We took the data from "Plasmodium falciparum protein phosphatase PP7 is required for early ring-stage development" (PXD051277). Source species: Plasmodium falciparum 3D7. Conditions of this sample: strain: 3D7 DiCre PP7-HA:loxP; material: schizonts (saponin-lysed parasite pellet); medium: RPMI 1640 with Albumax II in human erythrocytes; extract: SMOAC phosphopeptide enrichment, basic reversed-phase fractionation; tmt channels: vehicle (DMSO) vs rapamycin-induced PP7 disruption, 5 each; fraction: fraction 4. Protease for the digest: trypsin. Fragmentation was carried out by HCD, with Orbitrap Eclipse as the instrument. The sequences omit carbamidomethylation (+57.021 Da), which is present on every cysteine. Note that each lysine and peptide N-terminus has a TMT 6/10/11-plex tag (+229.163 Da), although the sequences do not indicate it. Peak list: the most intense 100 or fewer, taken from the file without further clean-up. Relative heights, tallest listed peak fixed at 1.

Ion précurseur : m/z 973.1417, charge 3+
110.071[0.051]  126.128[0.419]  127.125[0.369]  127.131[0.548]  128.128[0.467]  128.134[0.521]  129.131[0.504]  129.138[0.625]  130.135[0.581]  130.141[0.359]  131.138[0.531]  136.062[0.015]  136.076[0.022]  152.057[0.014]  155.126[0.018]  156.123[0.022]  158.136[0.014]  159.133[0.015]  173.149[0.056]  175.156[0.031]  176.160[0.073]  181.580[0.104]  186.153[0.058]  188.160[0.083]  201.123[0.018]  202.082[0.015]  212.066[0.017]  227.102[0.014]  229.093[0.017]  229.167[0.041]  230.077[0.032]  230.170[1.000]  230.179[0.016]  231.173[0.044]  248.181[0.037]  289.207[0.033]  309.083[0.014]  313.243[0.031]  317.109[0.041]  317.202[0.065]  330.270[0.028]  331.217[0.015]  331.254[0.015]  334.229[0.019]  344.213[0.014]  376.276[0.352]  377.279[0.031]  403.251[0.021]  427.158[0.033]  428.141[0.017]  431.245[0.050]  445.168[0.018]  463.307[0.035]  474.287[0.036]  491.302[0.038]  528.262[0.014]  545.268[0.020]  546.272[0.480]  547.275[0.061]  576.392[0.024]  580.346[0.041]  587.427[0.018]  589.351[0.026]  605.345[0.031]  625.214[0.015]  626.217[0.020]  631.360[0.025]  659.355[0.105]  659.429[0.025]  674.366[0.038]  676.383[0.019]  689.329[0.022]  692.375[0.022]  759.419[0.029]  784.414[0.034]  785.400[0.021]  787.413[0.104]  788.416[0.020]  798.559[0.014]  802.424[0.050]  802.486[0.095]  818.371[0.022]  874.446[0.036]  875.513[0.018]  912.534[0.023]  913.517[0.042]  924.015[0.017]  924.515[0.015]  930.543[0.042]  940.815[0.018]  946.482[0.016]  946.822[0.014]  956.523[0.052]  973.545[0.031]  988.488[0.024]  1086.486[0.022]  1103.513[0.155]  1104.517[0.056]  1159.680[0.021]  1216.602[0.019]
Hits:
#1 SNDIQSNDIQSNDKQS[+79.9663]NDK, 85%
#2 SNDIQSNDIQS[+79.9663]NDKQSNDK, 15%
Localization is not certain.
Modified residues: phosphorylation on S16 | Molecular formula: C107[13C]12H197N31[15N]3O48P | Precursor mass error: -1.3 ppm | Bonds covered: 12 of 18 | Protein's organism: Plasmodium falciparum | Observed mass: 2916.403 Da | Residues the ladder does not order: Q10-S16
Peak labels for the first candidate:
- 230.170: whole tag
- 129.138: reporter
- 130.135: reporter
- 127.131: reporter
- 131.138: reporter
- 128.134: reporter
- 129.131: reporter
- 546.272: b3
- 128.128: reporter
- 126.128: reporter
- 127.125: reporter
- 130.141: reporter
- 376.276: y1
- 1103.513: b8
- 659.355: b4
- 787.413: b5
- 317.202: b1
- 547.275: b3 iso1
- 1104.517: b8 iso1
- 802.424: y5-H3PO4
- 431.245: b2
- 231.173: whole tag iso1
- 580.346: y6-H3PO4 2+
- 317.109: int(SND)
- 674.366: y4-H3PO4
- 491.302: y2
- 874.446: b6
- 289.207: a1
- 377.279: y1 iso1
- 605.345: y3
- 759.419: a5
- 631.360: a4
- 988.488: b7
- 1086.486: b8-NH3
- 403.251: a2
- 1159.680: y6-H3PO4
- 788.416: b5 iso1
- 1216.602: b9
- 445.168: int(QSND)
- 528.262: b3-H2O